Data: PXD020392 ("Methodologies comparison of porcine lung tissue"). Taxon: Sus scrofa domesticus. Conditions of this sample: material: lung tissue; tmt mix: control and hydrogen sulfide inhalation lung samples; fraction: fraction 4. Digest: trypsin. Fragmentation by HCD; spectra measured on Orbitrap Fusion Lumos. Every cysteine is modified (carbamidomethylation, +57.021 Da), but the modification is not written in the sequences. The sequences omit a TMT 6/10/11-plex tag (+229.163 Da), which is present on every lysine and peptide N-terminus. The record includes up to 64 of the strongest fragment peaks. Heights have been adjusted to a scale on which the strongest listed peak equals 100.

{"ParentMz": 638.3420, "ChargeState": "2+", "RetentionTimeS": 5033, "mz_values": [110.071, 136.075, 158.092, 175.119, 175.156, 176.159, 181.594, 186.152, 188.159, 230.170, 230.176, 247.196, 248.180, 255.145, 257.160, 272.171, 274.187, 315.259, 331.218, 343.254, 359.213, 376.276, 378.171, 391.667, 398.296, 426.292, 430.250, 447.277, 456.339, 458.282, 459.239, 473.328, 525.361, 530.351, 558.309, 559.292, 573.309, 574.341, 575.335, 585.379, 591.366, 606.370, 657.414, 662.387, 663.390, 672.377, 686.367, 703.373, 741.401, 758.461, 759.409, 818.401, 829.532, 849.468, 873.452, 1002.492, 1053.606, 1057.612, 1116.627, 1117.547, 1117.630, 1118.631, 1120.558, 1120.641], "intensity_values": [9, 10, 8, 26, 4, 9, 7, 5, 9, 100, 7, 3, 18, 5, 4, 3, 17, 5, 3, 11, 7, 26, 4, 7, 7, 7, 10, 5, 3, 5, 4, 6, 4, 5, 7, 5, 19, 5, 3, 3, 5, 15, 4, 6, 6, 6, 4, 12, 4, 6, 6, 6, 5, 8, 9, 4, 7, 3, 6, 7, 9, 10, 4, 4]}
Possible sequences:
#1 LDDVSNEVR, 99%
Elemental formula: C50[13C]4H91N14[15N]O20
Calculated mass: 1274.6669 Da
Mass error: +2.0 ppm
Explained intensity: 43%
Ions assigned: 158.092 y1-17, 175.119 y1, 230.170 intact tag, 257.160 y2-17, 274.187 y2, 315.259 a1, 343.254 b1, 458.282 b2, 573.309 b3, 672.377 b4, 703.373 y6, 741.401 b5-18, 759.409 b5, 818.401 y7, 873.452 b6, 1002.492 b7